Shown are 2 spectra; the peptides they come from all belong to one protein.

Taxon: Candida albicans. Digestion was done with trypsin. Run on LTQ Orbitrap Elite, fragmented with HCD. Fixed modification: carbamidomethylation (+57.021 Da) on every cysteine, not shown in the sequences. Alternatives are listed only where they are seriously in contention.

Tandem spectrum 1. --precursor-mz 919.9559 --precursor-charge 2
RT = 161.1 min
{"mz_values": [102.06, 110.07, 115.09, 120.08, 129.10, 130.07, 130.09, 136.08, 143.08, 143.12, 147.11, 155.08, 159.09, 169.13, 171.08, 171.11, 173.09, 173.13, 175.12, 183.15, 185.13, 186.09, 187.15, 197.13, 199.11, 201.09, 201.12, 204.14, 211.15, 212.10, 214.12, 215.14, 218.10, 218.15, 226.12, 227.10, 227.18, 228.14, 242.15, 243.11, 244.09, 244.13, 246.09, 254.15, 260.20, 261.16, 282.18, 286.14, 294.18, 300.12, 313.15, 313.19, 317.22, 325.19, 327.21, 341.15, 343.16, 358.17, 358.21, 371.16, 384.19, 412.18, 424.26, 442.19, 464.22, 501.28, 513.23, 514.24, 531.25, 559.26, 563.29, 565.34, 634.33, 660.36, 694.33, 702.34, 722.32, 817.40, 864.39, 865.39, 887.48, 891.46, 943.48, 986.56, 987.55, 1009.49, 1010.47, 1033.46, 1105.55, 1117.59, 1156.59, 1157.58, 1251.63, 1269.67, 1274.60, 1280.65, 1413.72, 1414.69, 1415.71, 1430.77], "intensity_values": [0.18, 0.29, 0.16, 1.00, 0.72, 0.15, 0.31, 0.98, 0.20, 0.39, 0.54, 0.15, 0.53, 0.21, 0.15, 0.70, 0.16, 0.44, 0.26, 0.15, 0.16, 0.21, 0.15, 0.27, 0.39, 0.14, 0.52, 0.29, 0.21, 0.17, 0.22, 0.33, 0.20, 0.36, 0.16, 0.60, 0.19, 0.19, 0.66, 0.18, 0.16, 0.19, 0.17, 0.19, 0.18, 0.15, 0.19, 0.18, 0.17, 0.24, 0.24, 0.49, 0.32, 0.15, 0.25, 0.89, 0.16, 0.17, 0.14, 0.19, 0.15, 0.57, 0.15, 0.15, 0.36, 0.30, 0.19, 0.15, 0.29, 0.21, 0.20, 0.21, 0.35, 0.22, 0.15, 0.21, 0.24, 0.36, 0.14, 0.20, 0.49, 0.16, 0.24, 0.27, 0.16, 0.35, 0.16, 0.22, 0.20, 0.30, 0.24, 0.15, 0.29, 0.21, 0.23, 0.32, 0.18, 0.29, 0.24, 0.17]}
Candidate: PENAFYMVGGIEDVVAK (prob. 0.99)
What each peak is:
ion	m/z
immonium F	120.08
immonium Y	136.08
b3	341.15
y1-H2O	129.10
b2	227.10
b4	412.18
y1	147.11
y2-NH3	201.12
y9	887.48
a2	199.11
y2	218.15
y12	1280.65
y3	317.22
y1-NH3	130.09
y11	1117.59
y10	986.56
internal VGGI	327.21
b6	722.32
a3	313.15
y6	660.36
internal VGG	214.12
b5	559.26
internal GGI	228.14
immonium E	102.06
a4	384.19
a6	694.33

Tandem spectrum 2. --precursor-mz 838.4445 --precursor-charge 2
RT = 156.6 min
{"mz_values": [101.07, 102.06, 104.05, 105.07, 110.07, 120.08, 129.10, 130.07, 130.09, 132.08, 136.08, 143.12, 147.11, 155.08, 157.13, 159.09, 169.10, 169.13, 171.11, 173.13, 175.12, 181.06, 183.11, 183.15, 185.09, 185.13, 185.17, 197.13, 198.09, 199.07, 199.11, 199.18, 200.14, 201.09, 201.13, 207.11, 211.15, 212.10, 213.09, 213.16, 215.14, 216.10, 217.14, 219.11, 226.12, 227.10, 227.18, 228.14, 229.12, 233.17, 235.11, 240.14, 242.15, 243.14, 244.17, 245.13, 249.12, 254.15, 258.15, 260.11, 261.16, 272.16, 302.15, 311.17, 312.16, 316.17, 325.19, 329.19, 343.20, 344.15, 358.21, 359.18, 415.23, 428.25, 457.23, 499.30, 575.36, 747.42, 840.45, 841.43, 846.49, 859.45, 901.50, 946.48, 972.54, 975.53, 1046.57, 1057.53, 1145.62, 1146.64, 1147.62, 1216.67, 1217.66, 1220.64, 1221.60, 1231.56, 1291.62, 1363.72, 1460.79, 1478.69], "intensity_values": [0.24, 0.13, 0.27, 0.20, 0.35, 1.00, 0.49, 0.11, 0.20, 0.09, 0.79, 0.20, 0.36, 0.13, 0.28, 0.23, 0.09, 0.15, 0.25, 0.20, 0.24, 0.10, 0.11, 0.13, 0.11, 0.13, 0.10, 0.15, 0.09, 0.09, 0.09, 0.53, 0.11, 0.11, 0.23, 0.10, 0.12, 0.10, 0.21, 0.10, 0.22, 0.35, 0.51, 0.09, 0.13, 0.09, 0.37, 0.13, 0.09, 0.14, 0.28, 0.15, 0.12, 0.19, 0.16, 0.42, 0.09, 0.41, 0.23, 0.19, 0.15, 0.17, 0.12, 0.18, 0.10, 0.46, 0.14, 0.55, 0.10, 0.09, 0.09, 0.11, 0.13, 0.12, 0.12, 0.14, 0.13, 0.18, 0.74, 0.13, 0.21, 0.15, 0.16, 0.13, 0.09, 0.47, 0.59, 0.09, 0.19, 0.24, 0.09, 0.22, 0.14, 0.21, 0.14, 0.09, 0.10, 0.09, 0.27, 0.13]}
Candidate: SQPFAVAEVFTGIPGR (prob. 0.99)
What each peak is:
ion	m/z
immonium F	120.08
y10	1046.57
y3	329.19
y9	975.53
internal PFA	316.17
internal TGI-H2O	254.15
b2	216.10
y14	1460.79
immonium Q	101.07
y1	175.12
y12	1216.67
y8	846.49
y11	1145.62
y7	747.42
internal TGI	272.16
y5	499.30
internal GIPG	325.19
immonium E	102.06
y8-NH3++	415.23
internal AVA	242.15
b2-H2O	198.09
b2-NH3	199.07

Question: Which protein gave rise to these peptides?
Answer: ATP synthase subunit beta (ATP2, A0A1D8PKZ9).

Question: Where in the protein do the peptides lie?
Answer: SQPFAVAEVFTGIPGR (441-456), PENAFYMVGGIEDVVAK (479-495).

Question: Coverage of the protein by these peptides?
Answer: The sequence coverage is 33 of 504 residues, equal to 7%.